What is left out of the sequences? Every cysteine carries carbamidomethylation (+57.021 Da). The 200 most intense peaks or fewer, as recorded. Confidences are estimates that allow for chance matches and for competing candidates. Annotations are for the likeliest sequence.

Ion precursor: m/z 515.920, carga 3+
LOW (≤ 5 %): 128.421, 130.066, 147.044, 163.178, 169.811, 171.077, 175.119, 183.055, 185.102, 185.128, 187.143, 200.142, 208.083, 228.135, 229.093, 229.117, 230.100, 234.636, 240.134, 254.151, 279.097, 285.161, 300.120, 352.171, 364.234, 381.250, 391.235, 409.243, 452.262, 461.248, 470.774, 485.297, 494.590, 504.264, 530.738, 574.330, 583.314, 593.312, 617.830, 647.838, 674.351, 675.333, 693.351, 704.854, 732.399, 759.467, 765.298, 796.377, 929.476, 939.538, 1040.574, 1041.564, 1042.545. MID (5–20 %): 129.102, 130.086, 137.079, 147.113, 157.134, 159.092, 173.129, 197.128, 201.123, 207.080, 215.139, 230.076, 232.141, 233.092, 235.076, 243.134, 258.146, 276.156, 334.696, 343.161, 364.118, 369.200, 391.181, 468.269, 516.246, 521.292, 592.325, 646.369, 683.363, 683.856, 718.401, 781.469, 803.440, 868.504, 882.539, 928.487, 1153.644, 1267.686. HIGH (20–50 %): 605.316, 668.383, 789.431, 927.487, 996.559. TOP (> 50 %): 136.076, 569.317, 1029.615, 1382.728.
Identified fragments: 175.12 y1, 232.14 y2, 369.20 y3, 185.10 y3++, 468.27 y4, 234.64 y4++, 569.32 y5, 285.16 y5++, 668.38 y6, 334.70 y6++, 781.47 y7, 391.24 y7++, 868.50 y8, 939.54 y9, 996.56 y10, 235.08 b2, 364.12 b3, 352.17 y3-NH3, 276.16 y5-H2O++, 583.31 y11-NH3++, 647.84 y12-NH3++, 171.08 b2-CH4SO, 300.12 b3-CH4SO, 207.08 a2, 494.59 prec-CH4SO+++, 159.09 imm W, 208.08 a2 isotope
Match: M(ox)SEWGASLVTVHGR [99%]
PTMs: oxidation on M1 | Calculated mass: 1544.7406 Da | Cleavages seen: 12 of 13 | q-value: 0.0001 | Organism: Trichoplusia ni | Order not fixed by the main ion series: M1-S2

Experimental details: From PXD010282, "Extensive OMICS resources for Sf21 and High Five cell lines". Organisms in this study: Spodoptera frugiperda and Trichoplusia ni. Experimental condition: strain: High Five; material: cells; extract: tryptic peptides, high pH reversed-phase prefractionated; method: MaxQuant Andromeda peak list, HCD FTMS. Digestion of the proteins employed trypsin. Charge deconvolution was applied to those fragments whose charge was readable.